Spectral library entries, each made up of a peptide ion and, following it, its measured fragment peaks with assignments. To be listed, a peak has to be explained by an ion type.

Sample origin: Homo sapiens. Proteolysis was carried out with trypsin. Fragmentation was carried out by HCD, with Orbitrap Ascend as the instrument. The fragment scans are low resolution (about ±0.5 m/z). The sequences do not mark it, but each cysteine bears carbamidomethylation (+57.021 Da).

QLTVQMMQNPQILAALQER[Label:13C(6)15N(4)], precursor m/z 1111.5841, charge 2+
185.1	5	y1
214.1	9	a2
242.1	12	b2
296.2	5	y2-H2O
325.1	14	b3-H2O
343.2	10	b3
424.3	11	b4-H2O
425.2	12	b4-NH3 or y3-NH3
442.2	23	y3 or b4
552.3	7	b5-H2O
553.3	9	b5-NH3
555.3	18	y4
556.3	6	y4 isotope
570.4	7	b5
626.4	11	y5
679.4	5	y6-H2O
684.4	20	b6-NH3
697.4	18	y6
701.4	11	b6
810.5	36	y7
923.6	14	y8
1051.6	6	y9
1074.5	10	b9
1102.5	15	p-H2O²⁺
1148.7	100	y10
1262.7	41	y11
1263.7	6	y11 isotope
1373.8	7	y12-NH3
1390.8	39	y12
1521.7	43	y13
1652.8	37	y14
1763.8	10	y15-NH3 or b16-NH3
1780.9	28	y15 or b16
Probability correct: 0.99

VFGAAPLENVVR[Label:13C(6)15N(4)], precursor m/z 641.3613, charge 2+
185.1	12	y1
219.1	27	a2
230.1	8	b2-NH3
247.1	10	b2
276.0	16	a3
304.2	14	b3
347.1	19	a4
375.1	7	b4
454.3	6	y8²⁺
497.3	9	y4
626.3	8	y5
632.6	8	p-H2O²⁺
836.6	100	y7
837.7	7	y7 isotope
907.6	26	y8
978.6	11	y9
1035.6	57	y10
Probability correct: 0.99

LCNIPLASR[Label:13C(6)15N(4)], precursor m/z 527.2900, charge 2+
185.1	9	y1
246.1	12	a2
256.1	5	b2-H2O
274.1	24	b2
371.2	5	b3-NH3
388.2	28	b3
473.3	10	a4
535.2	7	y5-H2O
553.4	100	y5
554.3	12	y5 isotope
666.5	15	y6
765.3	6	b7-NH3
780.5	52	y7
940.6	14	y8
Probability correct: 0.99

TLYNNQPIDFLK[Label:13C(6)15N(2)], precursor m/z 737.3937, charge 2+
136.1	43	immonium Y
155.1	10	y1
187.1	70	a2
197.1	12	b2-H2O
215.1	28	b2
268.1	12	y2
415.3	21	y3
530.4	16	y4
643.4	8	y5
740.5	100	y6
850.6	10	y7-H2O
868.6	8	y7
965.5	9	y8-NH3
982.6	24	y8
1096.6	35	y9
1242.6	11	y10-NH3
1259.6	40	y10
Probability correct: 0.99

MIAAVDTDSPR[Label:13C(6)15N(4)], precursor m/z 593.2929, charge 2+
185.1	11	y1
217.1	56	a2
245.1	19	b2
316.1	12	b3
369.2	19	y3 or b4-H2O
484.2	7	y4
585.3	15	y5
700.4	29	y6
799.5	28	y7
870.5	28	y8
941.5	100	y9
1054.6	7	y10
Probability correct: 0.99